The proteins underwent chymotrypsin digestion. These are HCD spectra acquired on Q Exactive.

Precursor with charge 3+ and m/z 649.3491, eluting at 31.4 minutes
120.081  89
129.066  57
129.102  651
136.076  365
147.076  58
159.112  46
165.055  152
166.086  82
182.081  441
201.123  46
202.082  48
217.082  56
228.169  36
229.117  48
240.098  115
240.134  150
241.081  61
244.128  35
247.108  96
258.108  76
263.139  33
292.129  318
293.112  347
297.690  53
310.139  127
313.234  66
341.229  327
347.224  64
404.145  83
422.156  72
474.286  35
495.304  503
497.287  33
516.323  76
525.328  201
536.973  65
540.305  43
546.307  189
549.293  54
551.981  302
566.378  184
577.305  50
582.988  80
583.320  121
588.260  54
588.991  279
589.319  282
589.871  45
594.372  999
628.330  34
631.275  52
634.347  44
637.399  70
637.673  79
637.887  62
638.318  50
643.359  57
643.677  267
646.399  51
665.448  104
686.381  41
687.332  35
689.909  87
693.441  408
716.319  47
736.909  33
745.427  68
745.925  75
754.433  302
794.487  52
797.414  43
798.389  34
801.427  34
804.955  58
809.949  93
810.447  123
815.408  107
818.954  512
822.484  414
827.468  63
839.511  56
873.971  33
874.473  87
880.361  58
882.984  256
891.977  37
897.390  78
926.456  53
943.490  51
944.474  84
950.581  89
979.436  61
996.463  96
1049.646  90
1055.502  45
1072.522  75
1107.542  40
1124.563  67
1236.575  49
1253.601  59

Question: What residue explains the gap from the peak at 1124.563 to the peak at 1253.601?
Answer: The residue matching the gap of 129.038 is glutamate (E), residue mass 129.043.

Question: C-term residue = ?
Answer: Y (tyrosine).

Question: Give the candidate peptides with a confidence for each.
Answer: RAIPGVVEKVKNSEEQY (confidence 99%)

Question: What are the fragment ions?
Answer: 594.372 -> b6 | 818.954 -> b15++ | 495.304 -> b5 | 182.081 -> y1 | 822.484 -> b8 | 693.441 -> b7 | 136.076 -> Y immonium | 293.112 -> y2-NH3 | 341.229 -> b3 | 292.129 -> y2-H2O | 754.433 -> b14++ | 643.677 -> precursor-NH3+++ | 882.984 -> b16++ | 525.328 -> b10++ | 566.378 -> a6 | 310.139 -> y2 | 810.447 -> b15-NH3++ | 240.098 -> internal-EQ-H2O | 665.448 -> a7 | 996.463 -> y8 | 809.949 -> b15-H2O++ | 1049.646 -> b10 | 950.581 -> b9 | 689.909 -> b13++ | 874.473 -> b16-NH3++ | 897.390 -> y7 | 516.323 -> b10-H2O++ | 258.108 -> internal-EQ | 745.925 -> b14-NH3++ | 422.156 -> y3-NH3 | 745.427 -> b14-H2O++ | 1124.563 -> y9 | 313.234 -> a3 | 347.224 -> b7++ | 637.887 -> b12-NH3++ | 979.436 -> y8-NH3 | 1253.601 -> y10 | 880.361 -> y7-NH3 | 217.082 -> internal-SE | 297.690 -> b6++ | 794.487 -> a8 | 646.399 -> b12++ | 1236.575 -> y10-NH3 | 229.117 -> internal-VE | 202.082 -> internal-NS | 201.123 -> internal-VE-CO | 228.169 -> internal-KV | 873.971 -> b16-H2O++

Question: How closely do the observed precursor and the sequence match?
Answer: Error in ppm: -0.7 (calculated m/z 649.3496).

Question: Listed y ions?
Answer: y1, y2, y7, y8, y9 and y10.

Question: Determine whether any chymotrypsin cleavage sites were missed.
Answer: Zero missed sites.